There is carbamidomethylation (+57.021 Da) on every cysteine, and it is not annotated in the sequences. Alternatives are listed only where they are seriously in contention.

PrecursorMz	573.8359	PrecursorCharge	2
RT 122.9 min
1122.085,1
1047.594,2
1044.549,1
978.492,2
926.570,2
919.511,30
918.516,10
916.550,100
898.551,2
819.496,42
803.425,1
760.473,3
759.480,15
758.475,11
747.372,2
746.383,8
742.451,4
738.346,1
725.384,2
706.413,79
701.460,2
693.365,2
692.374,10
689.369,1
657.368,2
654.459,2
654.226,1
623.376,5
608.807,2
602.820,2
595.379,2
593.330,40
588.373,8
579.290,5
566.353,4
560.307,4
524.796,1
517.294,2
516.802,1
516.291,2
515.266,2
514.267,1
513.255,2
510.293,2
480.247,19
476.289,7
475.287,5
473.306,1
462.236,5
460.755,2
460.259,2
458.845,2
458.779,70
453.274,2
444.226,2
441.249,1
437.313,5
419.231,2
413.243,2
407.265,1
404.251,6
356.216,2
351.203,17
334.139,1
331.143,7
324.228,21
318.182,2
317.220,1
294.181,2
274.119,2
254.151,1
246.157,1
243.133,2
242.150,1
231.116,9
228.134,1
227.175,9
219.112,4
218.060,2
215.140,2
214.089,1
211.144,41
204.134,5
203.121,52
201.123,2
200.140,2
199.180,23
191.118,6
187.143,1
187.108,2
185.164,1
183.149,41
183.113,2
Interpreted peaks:
mz,ion
294.18,y2 +FK
351.20,y3 +G
480.25,y4 +Q[+0.9840]
593.33,y5 +I
706.41,y6 +I
819.50,y7 +L
916.55,y8 +P
458.78,y8²⁺
1047.59,y9 +M
231.12,b2 +VM
441.25,b4 +PL
462.24,y4-H2O
203.12,a2
183.15,int(PL-CO)
199.18,int(LI-CO)
211.14,int(PL)
215.14,int(IQ[+0.9840]-CO)
227.18,int(LI)
243.13,int(IQ[+0.9840])
324.23,int(PLI)
334.14,int(Q[+0.9840]GF)
356.22,int(IIQ[+0.9840])
437.31,int(PLII)
566.35,int(PLIIQ[+0.9840])
623.38,int(PLIIQ[+0.9840]G)
Best match: VMPLIIQ[+0.9840]GFK
Est. probability: 99%
Formula: C55H91N11O13S
Calculated mass: 1145.6519 Da
Matched intensity: 72%
Protein match: Selenide, water dikinase 1 (SEPHS1, P49903)
Residues: 140-149
Species: Homo sapiens
Observed mass: 1145.657 Da

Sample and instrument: Sample organism: Homo sapiens. The protease here was trypsin. Fragmentation by HCD.